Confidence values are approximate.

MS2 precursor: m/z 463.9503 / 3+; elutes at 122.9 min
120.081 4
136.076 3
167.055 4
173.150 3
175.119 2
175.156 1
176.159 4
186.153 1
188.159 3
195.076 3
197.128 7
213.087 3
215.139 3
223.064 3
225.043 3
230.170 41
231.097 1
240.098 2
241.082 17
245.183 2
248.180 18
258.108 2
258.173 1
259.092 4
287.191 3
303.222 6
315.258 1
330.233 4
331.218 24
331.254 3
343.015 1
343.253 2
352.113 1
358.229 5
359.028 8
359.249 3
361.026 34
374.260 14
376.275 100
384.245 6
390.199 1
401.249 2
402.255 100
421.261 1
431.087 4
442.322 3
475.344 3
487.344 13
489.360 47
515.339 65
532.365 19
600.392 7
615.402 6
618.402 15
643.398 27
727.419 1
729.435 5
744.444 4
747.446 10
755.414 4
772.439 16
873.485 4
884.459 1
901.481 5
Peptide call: [+229.1629]-TALQEEIK[+229.1629]
Probability correct: 0.99
Modified residues: a TMT 6/10/11-plex tag on the N-terminus and a TMT 6/10/11-plex tag on K8
Monoisotopic mass: 1388.8281 Da
Precursor mass error: +0.7 ppm
Matched intensity: 77%
Cleavages seen: 7 of 7
Precursor neutral mass: 1388.829 Da
Stretches of unproven order: none
Marked peaks:
120.081 4 ?
136.076 3 ?
167.055 4 ?
173.150 3 ?
175.119 2 ?
175.156 1 ?
176.159 4 ?
186.153 1 ?
188.159 3 ?
195.076 3 ?
197.128 7 ?
213.087 3 ?
215.139 3 ?
223.064 3 ?
225.043 3 ?
230.170 41 tag ion
231.097 1 internal-EE-28
240.098 2 internal-QE-18
241.082 17 internal-EE-18
245.183 2 y2^2
248.180 18 ?
258.108 2 internal-QE
258.173 1 ?
259.092 4 internal-EE
287.191 3 ?
303.222 6 a1
315.258 1 ?
330.233 4 ?
331.218 24 b1
331.254 3 ?
343.015 1 ?
343.253 2 ?
352.113 1 ?
358.229 5 ?
359.028 8 ?
359.249 3 y1-17
361.026 34 ?
374.260 14 a2
376.275 100 y1
384.245 6 b2-18
390.199 1 ?
401.249 2 ?
402.255 100 b2
421.261 1 ?
431.087 4 ?
442.322 3 ?
475.344 3 ?
487.344 13 a3
489.360 47 y2
515.339 65 b3
532.365 19 ?
600.392 7 y3-18
615.402 6 a4
618.402 15 y3
643.398 27 b4
727.419 1 ?
729.435 5 y4-18
744.444 4 a5
747.446 10 y4
755.414 4 b5-17
772.439 16 b5
873.485 4 a6
884.459 1 b6-17
901.481 5 b6

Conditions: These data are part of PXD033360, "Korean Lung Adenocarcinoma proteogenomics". The origin of the sample is Homo sapiens. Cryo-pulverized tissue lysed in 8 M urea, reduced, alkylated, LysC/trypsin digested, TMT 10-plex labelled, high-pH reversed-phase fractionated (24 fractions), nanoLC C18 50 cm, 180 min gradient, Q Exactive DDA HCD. The sample: material: lung tissue; clinical group: never-smoker lung adenocarcinoma without EGFR or ALK alteration; extract: tryptic peptides, high-pH reversed-phase fraction, global proteome; fraction: 9. Protein cleavage by trypsin. Run on Q Exactive, fragmented with HCD.